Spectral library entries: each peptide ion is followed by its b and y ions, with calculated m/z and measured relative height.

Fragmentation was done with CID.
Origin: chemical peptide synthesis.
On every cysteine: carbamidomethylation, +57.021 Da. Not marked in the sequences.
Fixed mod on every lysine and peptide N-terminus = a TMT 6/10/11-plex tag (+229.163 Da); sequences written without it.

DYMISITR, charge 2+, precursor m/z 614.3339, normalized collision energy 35
175.119/9 "y1"
276.167/5 "y2"
345.197/75 "b1"
389.251/6 "y3"
442.239/2 "y7++"
476.283/24 "y4"
508.260/40 "b2"
589.367/23 "y5"
639.301/82 "b3"
720.407/29 "y6"
752.385/79 "b4"
839.417/90 "b5"
883.471/100 "y7"
952.501/33 "b6"
1053.549/42 "b7"

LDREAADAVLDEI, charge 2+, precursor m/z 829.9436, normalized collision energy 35
343.254/2 "b1"
443.253/2 "b6++"
458.281/8 "b2"
489.255/1 "y4"
500.767/39 "b7++"
536.285/14 "b8++"
585.819/30 "b9++"
601.307/2 "y11++"
614.382/3 "b3"
642.361/15 "b10++"
659.361/2 "y6"
699.875/100 "b11++"
743.425/2 "b4"
764.396/75 "b12++"
774.388/2 "y7"
814.462/2 "b5"
885.499/3 "b6"
1000.526/18 "b7"
1071.563/6 "b8"
1170.632/11 "b9"
1201.606/7 "y11"
1283.716/4 "b10"
1316.633/1 "y12"
1398.743/3 "b11"

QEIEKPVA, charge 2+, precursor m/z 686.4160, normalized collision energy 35
286.176/2 "y3"
358.229/14 "b1"
487.271/34 "b2"
543.832/100 "b5++"
592.358/10 "b6++"
600.355/17 "b3"
641.892/77 "b7++"
643.434/30 "y4"
729.398/34 "b4"
772.477/13 "y5"
885.561/20 "y6"
1014.603/16 "y7"
1086.656/7 "b5"

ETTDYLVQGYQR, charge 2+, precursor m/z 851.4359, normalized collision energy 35
303.178/1 "y2"
359.213/14 "b1"
432.240/3 "y7++"
460.260/7 "b2"
523.262/9 "y4"
561.308/3 "b3"
651.321/13 "y5"
676.335/91 "b4"
750.389/14 "y6"
839.398/13 "b5"
863.473/9 "y7"
952.482/32 "b6"
1026.537/100 "y8"
1051.551/26 "b7"
1141.564/7 "y9"
1179.609/11 "b8"
1236.631/5 "b9"
1242.611/9 "y10"
1343.659/16 "y11"
1399.694/3 "b10"
1527.753/5 "b11"

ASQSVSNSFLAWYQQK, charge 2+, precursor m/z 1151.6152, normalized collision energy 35
376.276/17 "y1"
388.239/7 "b2"
504.334/22 "y2"
516.298/20 "b3"
603.330/33 "b4"
632.393/32 "y3"
656.866/4 "y8++"
702.398/37 "b5"
789.430/21 "b6"
795.456/83 "y4"
850.454/1 "y12++"
893.970/4 "y13++"
903.473/33 "b7"
981.536/100 "y5"
990.505/31 "b8"
1001.515/1 "y15++"
1052.573/86 "y6"
1137.574/15 "b9"
1165.657/37 "y7"
1250.658/76 "b10"
1312.725/27 "y8"
1321.695/89 "b11"
1399.757/31 "y9"
1507.774/36 "b12"
1513.800/20 "y10"
1600.832/54 "y11"
1670.838/19 "b13"
1699.901/10 "y12"
1786.932/15 "y13"
1798.896/12 "b14"
1914.991/3 "y14"
1926.955/10 "b15"

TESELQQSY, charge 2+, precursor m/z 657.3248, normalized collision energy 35
269.113/39 "y2"
397.172/30 "y3"
460.260/13 "b2"
525.230/22 "y4"
547.292/4 "b3"
638.314/13 "y5"
676.335/30 "b4"
789.419/61 "b5"
854.389/4 "y7"
917.478/100 "b6"
1045.536/78 "b7"

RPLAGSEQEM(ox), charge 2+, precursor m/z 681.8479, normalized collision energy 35
295.096/2 "y2"
386.271/16 "b1"
406.253/4 "b6++"
423.154/2 "y3"
470.774/24 "b7++"
534.804/25 "b8++"
552.197/2 "y4"
596.408/6 "b3"
599.325/100 "b9++"
639.229/4 "y5"
667.445/9 "b4"
696.250/2 "y6"
724.467/3 "b5"
767.288/3 "y7"
811.499/3 "b6"
940.541/13 "b7"
977.424/14 "y9"
1068.600/10 "b8"
1197.642/9 "b9"

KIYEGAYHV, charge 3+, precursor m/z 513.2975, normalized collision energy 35
255.145/4 "y2"
350.760/1 "b2++"
432.291/2 "b3++"
496.813/5 "b4++"
525.323/2 "b5++"
546.267/2 "y5"
560.842/27 "b6++"
642.374/100 "b7++"
710.903/8 "b8++"

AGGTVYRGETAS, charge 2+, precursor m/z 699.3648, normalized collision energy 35
278.135/2 "y3"
301.207/13 "b1"
310.654/3 "y6++"
358.229/6 "b2"
415.250/7 "b3"
441.719/1 "y8++"
464.199/2 "y5"
467.769/27 "b7++"
496.280/9 "b8++"
516.298/17 "b4"
520.754/4 "y10++"
549.265/2 "y11++"
560.801/68 "b9++"
611.325/50 "b10++"
615.366/45 "b5"
620.300/10 "y6"
646.843/100 "b11++"
778.430/26 "b6"
783.363/8 "y7"
882.432/7 "y8"
934.531/2 "b7"
983.479/5 "y9"
991.552/2 "b8"
1040.501/7 "y10"
1097.522/30 "y11"
1120.595/2 "b9"
1221.642/2 "b10"

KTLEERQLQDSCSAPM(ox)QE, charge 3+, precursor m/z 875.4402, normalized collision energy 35
276.119/2 "y2"
423.154/1 "y3"
465.805/2 "b4++"
520.207/29 "y4"
587.428/1 "b1"
591.244/3 "y5"
672.406/1 "b7++"
678.276/1 "y6"
728.948/6 "b8++"
792.977/8 "b9++"
801.560/2 "b3"
850.491/20 "b10++"
894.007/4 "b11++"
925.339/3 "y8"
930.602/2 "b4"
974.022/5 "b12++"
1017.538/13 "b13++"
1053.057/100 "b14++"
1101.583/2 "b15++"
1175.101/20 "b16++"

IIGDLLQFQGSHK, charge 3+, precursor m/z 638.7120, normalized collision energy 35
257.171/1 "y2++"
300.687/7 "y3++"
329.198/19 "y4++"
343.254/10 "b1"
376.276/52 "y1"
393.227/6 "y5++"
456.338/7 "b2"
466.761/46 "y6++"
513.360/60 "b3"
530.790/13 "y7++"
587.333/8 "y8++"
600.367/24 "y3"
628.387/45 "b4"
643.875/3 "y9++"
657.388/96 "y4"
701.388/2 "y10++"
729.899/7 "y11++"
741.471/100 "b5"
769.930/16 "b12++"
785.447/22 "y5"
786.441/30 "y12++"
854.555/56 "b6"
932.515/27 "y6"
982.613/67 "b7"
1060.574/5 "y7"
1129.682/16 "b8"
1257.740/7 "b9"
1314.762/3 "b10"
1401.769/6 "y10"

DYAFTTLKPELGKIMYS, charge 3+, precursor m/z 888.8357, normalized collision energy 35
345.197/10 "b1"
508.260/6 "b2"
579.298/11 "b3"
633.852/2 "y9++"
699.905/100 "b8++"
726.366/10 "b4"
748.432/2 "b9++"
812.953/29 "b10++"
827.414/8 "b5"
869.495/11 "b11++"
870.496/11 "y5"
898.006/1 "b12++"
919.547/6 "y12++"
927.517/10 "y6"
928.461/10 "b6"
970.071/6 "y13++"
1040.601/13 "y7"
1041.545/14 "b7"
1043.605/10 "y14++"
1076.635/2 "b13++"
1079.123/3 "y15++"
1133.177/3 "b14++"
1160.655/14 "y16++"
1169.644/3 "y8"
1266.697/53 "y9"
1398.803/5 "b8"
1623.954/2 "y10"
1624.899/1 "b10"